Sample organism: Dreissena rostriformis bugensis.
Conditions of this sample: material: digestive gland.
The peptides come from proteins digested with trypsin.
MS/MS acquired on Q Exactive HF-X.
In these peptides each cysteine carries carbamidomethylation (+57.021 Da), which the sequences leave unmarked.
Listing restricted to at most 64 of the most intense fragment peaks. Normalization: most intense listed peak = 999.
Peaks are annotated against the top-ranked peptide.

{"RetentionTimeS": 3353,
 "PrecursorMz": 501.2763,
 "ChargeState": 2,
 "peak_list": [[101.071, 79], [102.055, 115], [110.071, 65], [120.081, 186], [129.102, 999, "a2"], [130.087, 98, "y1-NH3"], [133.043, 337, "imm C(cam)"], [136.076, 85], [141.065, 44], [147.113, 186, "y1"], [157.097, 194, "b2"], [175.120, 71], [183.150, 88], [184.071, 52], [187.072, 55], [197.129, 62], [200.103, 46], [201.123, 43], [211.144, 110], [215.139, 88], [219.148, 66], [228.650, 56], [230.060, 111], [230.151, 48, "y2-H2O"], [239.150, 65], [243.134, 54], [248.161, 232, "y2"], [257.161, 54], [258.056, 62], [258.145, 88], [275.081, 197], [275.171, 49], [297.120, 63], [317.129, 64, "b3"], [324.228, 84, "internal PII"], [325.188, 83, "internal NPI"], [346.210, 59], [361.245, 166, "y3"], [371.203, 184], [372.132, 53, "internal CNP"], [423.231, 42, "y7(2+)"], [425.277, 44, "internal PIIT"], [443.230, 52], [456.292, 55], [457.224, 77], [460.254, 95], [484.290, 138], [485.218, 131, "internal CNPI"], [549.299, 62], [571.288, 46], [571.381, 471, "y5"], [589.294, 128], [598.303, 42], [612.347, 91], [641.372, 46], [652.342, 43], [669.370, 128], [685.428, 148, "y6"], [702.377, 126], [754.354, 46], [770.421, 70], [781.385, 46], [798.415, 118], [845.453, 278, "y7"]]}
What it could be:
#1 GVCNPIITK (99%)
Theoretical neutral mass: 1000.5376 Da; Error: +0.5 ppm; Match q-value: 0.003; Cleavage: one end was not made by the enzyme